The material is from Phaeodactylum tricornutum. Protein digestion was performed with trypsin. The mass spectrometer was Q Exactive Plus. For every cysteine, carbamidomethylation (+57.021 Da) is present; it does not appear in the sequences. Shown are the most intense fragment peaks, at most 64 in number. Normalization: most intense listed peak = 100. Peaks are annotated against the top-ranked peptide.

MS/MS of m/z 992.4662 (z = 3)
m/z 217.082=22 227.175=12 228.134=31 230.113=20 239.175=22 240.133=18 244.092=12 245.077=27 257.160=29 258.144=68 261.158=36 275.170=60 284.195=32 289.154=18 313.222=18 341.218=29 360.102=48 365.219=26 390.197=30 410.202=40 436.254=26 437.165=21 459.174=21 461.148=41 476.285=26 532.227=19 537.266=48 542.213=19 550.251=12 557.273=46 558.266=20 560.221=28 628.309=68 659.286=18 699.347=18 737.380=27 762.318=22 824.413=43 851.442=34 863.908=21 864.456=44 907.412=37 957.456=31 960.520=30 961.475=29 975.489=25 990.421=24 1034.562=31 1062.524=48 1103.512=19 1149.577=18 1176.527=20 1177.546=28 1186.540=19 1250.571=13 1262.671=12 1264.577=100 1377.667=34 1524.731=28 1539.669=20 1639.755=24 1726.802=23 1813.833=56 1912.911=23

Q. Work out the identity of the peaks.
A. 1264.577 y11 | 258.144 y2-NH3 | 275.170 y2 | 1813.833 y16 | 537.266 y4 | 360.102 int(DED) | 1062.524 y9 | 824.413 y7 | 461.148 int(TDED) | 907.412 y16^2 | 261.158 int(FI) | 1377.667 y12 | 284.195 b3 | 390.197 y3 | 341.218 b4 | 257.160 y2-H2O | 961.475 y8 | 1524.731 y13 | 1177.546 y10 | 245.077 int(DE) | 737.380 y6 | 1639.755 y14 | 1726.802 y15 | 1912.911 y17 | 217.082 int(TD) | 863.908 y15^2 | 437.165 int(GYTD) | 459.174 int(DEDV) | 313.222 a4 | 244.092 int(DQ) | 227.175 int(IL)

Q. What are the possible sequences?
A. GILGYTDEDVVSSDFISDTHSSIFDQK
Estimated confidence: 0.99
Next best: -